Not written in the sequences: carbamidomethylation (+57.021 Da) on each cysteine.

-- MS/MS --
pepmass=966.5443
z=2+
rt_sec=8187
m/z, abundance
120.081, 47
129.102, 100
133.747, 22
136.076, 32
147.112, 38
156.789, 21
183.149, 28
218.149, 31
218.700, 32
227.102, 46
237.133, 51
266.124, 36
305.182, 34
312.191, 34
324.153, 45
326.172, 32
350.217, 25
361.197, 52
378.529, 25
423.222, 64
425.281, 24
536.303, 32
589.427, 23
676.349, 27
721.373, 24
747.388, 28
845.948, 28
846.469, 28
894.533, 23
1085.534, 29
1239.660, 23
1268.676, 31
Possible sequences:
  KIPPEVLASLHAIEESAK | 90%
Molecular formula: C87H146N22O27
Theoretical neutral mass: 1931.0728 Da
Error: +0.7 ppm
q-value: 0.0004
Protein match: Lon protease (lon, B4EU55)
Species: Proteus mirabilis
Neutral mass: 1931.074 Da
Stretches of unproven order: K1-I2, P3-V6, L7-H11, I13-E15
Peak annotations: 129.102 is y1-H2O; 147.112 is y1; 218.149 is y2; 305.182 is y3; 676.349 is y6; 747.388 is y7; 845.948 is y16^2; 1268.676 is y12

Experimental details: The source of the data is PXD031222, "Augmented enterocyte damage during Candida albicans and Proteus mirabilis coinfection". The study covers Candida albicans and Proteus mirabilis HI4320. The sample: strain: HI4320; medium: KBM cell culture medium; treatment: none (unconditioned medium); time: 5 h. enzyme=trypsin. Instrument used: Q Exactive HF.